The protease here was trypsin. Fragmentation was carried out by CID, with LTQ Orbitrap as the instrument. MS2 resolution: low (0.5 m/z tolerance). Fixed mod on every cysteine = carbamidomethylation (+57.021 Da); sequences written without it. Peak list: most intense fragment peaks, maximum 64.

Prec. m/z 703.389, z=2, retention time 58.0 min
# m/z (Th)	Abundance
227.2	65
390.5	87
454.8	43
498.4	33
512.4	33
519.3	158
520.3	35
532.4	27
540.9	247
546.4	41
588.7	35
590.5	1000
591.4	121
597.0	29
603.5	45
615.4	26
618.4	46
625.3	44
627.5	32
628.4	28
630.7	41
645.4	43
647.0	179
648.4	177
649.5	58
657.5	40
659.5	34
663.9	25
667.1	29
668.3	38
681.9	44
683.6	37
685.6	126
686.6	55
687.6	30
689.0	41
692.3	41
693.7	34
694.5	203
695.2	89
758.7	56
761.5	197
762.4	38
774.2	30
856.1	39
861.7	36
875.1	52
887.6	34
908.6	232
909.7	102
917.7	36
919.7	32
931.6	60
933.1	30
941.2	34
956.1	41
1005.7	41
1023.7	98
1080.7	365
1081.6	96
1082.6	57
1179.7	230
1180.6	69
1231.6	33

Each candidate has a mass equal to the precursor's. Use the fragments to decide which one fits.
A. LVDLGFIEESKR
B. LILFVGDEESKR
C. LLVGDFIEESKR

C; LLVGDFIEESKR.

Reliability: 99%
Annotation: y10^2+ 590.5, y9 1080.7, y9^2+ 540.9, y7 908.6, y10 1179.7, precursor-H2O^2+ 694.5, y6 761.5, y11^2+ 647.0, y5 648.4, y4 519.3, y7 M+1 909.7, y8 1023.7, y9 M+1 1081.6, y3 390.5, y10 M+1 1180.6, b2 227.2, y5 M+1 649.5, b7 758.7, b6 645.4, y8-H2O 1005.7, y6 M+1 762.4, y4 M+1 520.3, b8 887.6, b11 1231.6, b5 498.4, y8^2+ 512.4, b6-H2O 627.5